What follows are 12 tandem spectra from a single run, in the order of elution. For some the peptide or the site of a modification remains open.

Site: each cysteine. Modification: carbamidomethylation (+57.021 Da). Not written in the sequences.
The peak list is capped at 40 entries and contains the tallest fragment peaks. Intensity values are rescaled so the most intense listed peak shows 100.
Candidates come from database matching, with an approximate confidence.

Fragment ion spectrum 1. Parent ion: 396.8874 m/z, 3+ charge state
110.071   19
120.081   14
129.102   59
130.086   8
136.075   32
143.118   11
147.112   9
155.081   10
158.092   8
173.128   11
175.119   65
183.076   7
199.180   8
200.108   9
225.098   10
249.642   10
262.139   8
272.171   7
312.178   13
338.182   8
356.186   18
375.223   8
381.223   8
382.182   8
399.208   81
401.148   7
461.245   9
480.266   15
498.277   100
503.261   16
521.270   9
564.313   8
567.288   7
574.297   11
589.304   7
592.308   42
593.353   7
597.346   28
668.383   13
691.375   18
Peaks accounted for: 498.277: y4 | 399.208: y3 | 175.119: y1 | 136.075: imm(Y) | 597.346: y5 | 110.071: imm(H) | 480.266: y4-H2O | 312.178: y2 | 668.383: y6 | 249.642: y4 2+ | 225.098: internal-SH | 200.108: y3 2+ | 158.092: y1-NH3 | 382.182: y3-NH3
Possible sequences:
* RAGYAAVVSHR selected as M+2: 0.99
Mods: none
Monoisotopic mass: 1185.6367 Da
Explained intensity: 55%

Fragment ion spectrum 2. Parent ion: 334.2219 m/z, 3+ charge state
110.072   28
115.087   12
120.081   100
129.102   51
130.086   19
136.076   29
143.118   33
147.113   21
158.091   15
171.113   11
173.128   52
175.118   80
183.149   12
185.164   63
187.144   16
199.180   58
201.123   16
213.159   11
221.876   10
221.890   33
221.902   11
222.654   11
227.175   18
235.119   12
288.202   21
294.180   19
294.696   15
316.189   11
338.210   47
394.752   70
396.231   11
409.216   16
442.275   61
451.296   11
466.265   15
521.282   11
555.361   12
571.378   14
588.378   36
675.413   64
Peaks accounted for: 175.118: y1 | 394.752: y7 2+ | 675.413: y6 | 185.164: a2 | 338.210: y6 2+ | 588.378: y5 | 288.202: y2 | 294.696: y5 2+ | 158.091: y1-NH3 | 213.159: b2 | 451.296: y8 2+
Possible sequences:
* VILSGTK(+14.02)LR: 0.85
Mods: methylation on K7
Monoisotopic mass: 999.6441 Da
Error: -0.2 ppm
Explained intensity: 37%

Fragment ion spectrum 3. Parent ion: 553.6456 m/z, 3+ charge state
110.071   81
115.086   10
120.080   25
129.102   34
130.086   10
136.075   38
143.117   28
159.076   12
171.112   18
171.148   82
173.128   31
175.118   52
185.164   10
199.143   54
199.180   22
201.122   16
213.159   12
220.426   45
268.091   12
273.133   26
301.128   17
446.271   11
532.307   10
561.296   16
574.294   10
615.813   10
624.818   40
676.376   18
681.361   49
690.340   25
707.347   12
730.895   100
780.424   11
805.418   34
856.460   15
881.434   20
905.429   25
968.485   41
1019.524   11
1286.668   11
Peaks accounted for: 730.895: y12 2+ | 171.148: a2 | 110.071: imm(H) | 199.143: b2 | 175.118: y1 | 681.361: y11 2+ | 624.818: y10 2+ | 136.075: imm(Y) | 173.128: internal-SL-CO | 201.122: internal-SL | 856.460: y7 | 213.159: internal-VL | 780.424: y13 2+ | 1019.524: y8 | 185.164: internal-VL-CO | 574.294: y9 2+ | 615.813: y10-H2O 2+
Possible sequences:
* VVVLTQYK(+14.02)SHSLDR: 0.45
* VVVLTQYKSHSLD(+14.02)R: 0.40
The peaks do not settle the modification site.

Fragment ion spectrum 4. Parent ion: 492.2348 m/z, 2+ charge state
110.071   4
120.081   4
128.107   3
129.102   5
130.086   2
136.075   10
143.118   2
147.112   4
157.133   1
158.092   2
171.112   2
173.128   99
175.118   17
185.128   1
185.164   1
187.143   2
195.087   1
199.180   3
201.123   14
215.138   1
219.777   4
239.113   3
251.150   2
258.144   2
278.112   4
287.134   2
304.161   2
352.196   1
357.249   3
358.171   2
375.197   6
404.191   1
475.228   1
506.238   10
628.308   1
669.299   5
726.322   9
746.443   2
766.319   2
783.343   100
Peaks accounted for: 783.343: y7 | 173.128: a2 | 175.118: y1 | 201.123: b2 | 506.238: y4 | 136.075: imm(Y) | 726.322: y6 | 375.197: y3 | 669.299: y5 | 278.112: internal-GGY | 766.319: y7-NH3 | 358.171: y3-NH3 | 171.112: internal-LG | 158.092: y1-NH3 | 143.118: internal-LG-CO | 287.134: y2-NH3 | 304.161: y2 | 258.144: b3
Possible sequences:
* SLGGYMAER: 0.99
Mods: none
Monoisotopic mass: 982.4542 Da
Error: +0.8 ppm
Explained intensity: 85%

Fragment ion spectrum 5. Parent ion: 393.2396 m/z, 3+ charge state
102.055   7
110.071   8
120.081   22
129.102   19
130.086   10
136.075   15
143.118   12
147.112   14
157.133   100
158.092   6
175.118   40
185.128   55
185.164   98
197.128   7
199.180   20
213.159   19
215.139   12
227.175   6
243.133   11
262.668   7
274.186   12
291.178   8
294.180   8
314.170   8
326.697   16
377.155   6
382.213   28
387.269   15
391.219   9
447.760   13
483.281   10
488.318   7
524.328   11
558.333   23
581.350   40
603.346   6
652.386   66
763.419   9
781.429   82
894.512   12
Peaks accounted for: none
Possible sequences: not identified

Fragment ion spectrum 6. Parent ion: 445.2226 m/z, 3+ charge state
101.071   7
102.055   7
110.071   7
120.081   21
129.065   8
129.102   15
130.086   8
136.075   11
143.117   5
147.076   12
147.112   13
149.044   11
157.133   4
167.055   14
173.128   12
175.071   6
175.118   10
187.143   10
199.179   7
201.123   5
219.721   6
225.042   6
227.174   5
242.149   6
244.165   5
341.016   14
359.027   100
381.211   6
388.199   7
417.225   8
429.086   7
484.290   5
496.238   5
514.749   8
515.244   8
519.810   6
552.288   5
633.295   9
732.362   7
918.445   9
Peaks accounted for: none
Possible sequences: no confident match

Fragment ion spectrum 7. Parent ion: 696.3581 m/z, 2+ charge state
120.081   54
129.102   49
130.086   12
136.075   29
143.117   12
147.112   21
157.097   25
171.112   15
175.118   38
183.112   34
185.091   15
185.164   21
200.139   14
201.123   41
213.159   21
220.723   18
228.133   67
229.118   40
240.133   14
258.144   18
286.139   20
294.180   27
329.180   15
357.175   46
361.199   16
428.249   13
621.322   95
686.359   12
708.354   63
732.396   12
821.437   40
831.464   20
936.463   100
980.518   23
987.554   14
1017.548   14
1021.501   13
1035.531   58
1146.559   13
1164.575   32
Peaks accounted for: none
Possible sequences: no reliable match

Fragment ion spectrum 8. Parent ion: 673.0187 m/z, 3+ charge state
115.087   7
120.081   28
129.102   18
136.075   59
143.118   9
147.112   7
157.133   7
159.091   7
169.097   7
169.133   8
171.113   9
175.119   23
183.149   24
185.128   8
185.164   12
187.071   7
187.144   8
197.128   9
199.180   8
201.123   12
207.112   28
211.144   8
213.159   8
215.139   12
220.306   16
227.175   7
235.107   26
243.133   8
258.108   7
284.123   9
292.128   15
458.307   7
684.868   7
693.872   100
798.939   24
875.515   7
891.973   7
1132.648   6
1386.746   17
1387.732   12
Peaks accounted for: 175.119: y1 | 458.307: y4
Possible sequences:
* GALAAGGAPMAMASREDVLAR selected as M+2: 0.60

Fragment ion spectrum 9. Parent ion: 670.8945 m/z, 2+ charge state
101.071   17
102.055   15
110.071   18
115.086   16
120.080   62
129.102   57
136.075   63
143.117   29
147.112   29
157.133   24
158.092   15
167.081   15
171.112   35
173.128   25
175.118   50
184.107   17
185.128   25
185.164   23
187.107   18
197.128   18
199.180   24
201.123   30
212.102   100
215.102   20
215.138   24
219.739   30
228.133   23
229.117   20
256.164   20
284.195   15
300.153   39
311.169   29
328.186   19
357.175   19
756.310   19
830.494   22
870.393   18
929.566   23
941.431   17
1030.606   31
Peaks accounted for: 212.102: b2 | 129.102: y1-H2O | 1030.606: y10 | 147.112: y1 | 311.169: b3 | 929.566: y9 | 830.494: y8 | 256.164: internal-AAL | 357.175: internal-DVAA | 184.107: a2
Possible sequences:
* PNVTVDVAALTLK: 0.80

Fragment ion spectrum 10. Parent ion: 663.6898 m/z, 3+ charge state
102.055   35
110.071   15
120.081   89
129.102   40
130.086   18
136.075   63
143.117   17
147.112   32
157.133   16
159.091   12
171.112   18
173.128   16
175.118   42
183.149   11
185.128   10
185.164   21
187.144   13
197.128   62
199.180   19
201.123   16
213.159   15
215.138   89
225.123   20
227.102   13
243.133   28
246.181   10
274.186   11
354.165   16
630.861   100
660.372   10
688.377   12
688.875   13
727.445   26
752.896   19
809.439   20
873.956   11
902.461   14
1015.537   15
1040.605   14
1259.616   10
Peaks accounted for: 630.861: y11 2+ | 215.138: a2 | 136.075: imm(Y) | 129.102: y1-H2O | 102.055: a1 | 147.112: y1 | 243.133: b2 | 185.164: internal-LV-CO | 809.439: y14 2+ | 225.123: b2-H2O | 752.896: y13 2+ | 171.112: internal-IG | 130.086: y1-NH3 | 143.117: internal-IG-CO | 354.165: b3-H2O | 213.159: internal-LV | 688.875: y12 2+ iso1 | 688.377: y12 2+ | 873.956: y15 2+ | 246.181: y2
Possible sequences:
* EIELEDPYEK(+14.02)IGAELVK: 0.20
* EIELEDPYE(+14.02)KIGAELVK: 0.10
* EIELEDPYEKIGAE(+14.02)LVK: 0.05
The peaks do not settle the modification site.

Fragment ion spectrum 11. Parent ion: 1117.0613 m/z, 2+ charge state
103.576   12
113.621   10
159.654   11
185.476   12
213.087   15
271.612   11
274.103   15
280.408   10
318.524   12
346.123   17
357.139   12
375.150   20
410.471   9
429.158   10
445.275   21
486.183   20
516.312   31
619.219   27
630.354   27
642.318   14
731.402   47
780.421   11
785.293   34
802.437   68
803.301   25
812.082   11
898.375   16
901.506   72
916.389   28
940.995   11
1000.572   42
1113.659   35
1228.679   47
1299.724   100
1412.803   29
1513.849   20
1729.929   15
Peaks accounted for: none
Possible sequences: unidentified

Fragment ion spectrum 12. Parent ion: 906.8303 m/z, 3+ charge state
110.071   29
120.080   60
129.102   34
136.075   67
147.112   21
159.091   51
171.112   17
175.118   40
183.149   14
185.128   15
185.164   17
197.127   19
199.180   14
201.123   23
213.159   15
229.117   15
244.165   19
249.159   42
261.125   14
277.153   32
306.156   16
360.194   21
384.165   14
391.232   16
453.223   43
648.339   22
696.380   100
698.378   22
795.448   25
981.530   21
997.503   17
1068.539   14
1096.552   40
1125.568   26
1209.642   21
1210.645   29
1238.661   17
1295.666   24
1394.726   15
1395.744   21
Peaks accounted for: 696.380: y6 | 136.075: imm(Y) | 120.080: imm(F) | 159.091: imm(W) | 453.223: internal-PAHF | 249.159: a2 | 1096.552: y9 | 129.102: y1-H2O | 277.153: b2 | 1210.645: a11 | 110.071: imm(H) | 1125.568: b10 | 795.448: y7 | 1295.666: b12 | 201.123: internal-LD-CO | 648.339: b12 2+ | 981.530: y8 | 1209.642: y10 | 147.112: y1 | 244.165: y2 | 197.127: internal-VP | 1238.661: b11 | 185.164: internal-LV-CO | 171.112: internal-GI | 997.503: b8 | 306.156: internal-PAH | 391.232: y3 | 229.117: internal-LD | 213.159: internal-LV | 1394.726: b13 | 1068.539: b9
Possible sequences:
* YLVDQLHQAGIGVILDWVPAHFPK selected as M+2: 0.99
Mods: none
Monoisotopic mass: 2715.4537 Da
Explained intensity: 84%

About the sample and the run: Experimental condition: organism: Homo sapiens; material: ancient dental calculus; protein fraction: insoluble (GuHCl). The digest was prepared with trypsin.